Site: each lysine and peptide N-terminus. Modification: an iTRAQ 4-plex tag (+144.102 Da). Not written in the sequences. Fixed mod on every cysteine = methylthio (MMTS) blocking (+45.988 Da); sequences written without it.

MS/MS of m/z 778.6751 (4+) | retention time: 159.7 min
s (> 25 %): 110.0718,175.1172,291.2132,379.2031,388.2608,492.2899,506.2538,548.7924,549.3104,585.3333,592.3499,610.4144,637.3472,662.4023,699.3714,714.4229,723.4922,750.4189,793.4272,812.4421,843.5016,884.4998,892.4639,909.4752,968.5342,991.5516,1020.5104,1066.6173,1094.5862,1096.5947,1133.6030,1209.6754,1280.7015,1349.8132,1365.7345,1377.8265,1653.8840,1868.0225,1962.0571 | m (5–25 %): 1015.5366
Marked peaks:
175.1172 y1 +R
585.3333 y5
699.3714 y6 +N
1094.5862 y10
610.4144 b4
723.4922 b5 +I
1066.6173 b8 +PMD
1377.8265 b11 +IVV
379.2031 internal HAIG
110.0718 immonium H
Ranking:
  RPIVIPMDIVVHAIGM[Oxidation]DPNALNPEIAR	highly likely, 90%
Modified residues: oxidation on M16; Chemical formula: C135[13C]3H231N38[15N]O38S2; Precursor error: -4.6 ppm; Share of listed intensity explained: 26%; Cleavages seen: 8 of 26; Source protein: CoB--CoM heterodisulfide reductase iron-sulfur subunit A family protein (DN052_09120, A0A2W1KMS7); Taxon: Acidithiobacillus ferrooxidans; Precursor neutral mass: 3110.671 Da

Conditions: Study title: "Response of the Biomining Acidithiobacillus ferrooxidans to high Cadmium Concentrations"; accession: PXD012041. Material from Acidithiobacillus ferrooxidans ATCC 53993 was analysed. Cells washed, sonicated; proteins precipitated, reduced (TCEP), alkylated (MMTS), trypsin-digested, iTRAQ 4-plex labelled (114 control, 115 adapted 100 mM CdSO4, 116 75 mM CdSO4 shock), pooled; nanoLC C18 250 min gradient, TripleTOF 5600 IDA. Sample conditions: strain: ATCC 53993; material: cells; itraq mix: control (114), adapted to 100 mM CdSO4 (115), 60 min shock in 75 mM CdSO4 (116). Protease for the digest: trypsin. The mass spectrometer was TripleTOF 5600.